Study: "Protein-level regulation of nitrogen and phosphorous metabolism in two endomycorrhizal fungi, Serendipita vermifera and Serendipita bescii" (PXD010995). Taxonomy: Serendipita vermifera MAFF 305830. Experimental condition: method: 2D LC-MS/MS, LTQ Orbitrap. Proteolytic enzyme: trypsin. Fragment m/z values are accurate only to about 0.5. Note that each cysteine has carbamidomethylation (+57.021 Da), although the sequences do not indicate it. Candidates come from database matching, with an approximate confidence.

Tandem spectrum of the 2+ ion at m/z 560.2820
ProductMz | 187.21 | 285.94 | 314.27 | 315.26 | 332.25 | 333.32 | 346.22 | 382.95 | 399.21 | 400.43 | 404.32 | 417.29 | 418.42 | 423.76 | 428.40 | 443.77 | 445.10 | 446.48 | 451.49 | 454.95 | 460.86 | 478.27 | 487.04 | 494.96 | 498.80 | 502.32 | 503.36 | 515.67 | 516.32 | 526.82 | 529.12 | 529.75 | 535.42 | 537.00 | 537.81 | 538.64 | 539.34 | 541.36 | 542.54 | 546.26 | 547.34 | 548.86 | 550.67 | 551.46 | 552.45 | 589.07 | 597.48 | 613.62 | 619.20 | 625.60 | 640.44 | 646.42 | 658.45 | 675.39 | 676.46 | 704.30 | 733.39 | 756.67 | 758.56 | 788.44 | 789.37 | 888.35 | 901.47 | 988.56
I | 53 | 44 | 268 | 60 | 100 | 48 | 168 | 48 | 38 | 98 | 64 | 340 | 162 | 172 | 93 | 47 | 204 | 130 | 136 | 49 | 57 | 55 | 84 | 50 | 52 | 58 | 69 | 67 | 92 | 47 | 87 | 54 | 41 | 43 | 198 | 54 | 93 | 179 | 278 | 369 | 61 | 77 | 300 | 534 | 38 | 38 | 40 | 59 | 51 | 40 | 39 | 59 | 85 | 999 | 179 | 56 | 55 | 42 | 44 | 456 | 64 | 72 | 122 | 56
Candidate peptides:
  MSLIEEANGR (confident)
Molecular formula: C45H78N14O17S | Calculated mass: 1118.5390 Da | Precursor mass error: +9.3 ppm | Explained intensity: 50% | Cleavages seen: 8 of 9 | Protein's organism: Serendipita vermifera | Neutral mass: 1118.549 Da | Residues the ladder does not order: G9-R10
What each peak is: {"b3-18": 314.27, "b3": 332.25, "y3": 346.22, "y4-18": 399.21, "y4": 417.29, "y8(2+)": 451.49, "y5": 546.26, "y5 M+1": 547.34, "p-18(2+)": 551.46, "y6": 675.39, "y6 M+1": 676.46, "y7": 788.44, "y7 M+1": 789.37, "b8": 888.35, "y8": 901.47, "y9": 988.56}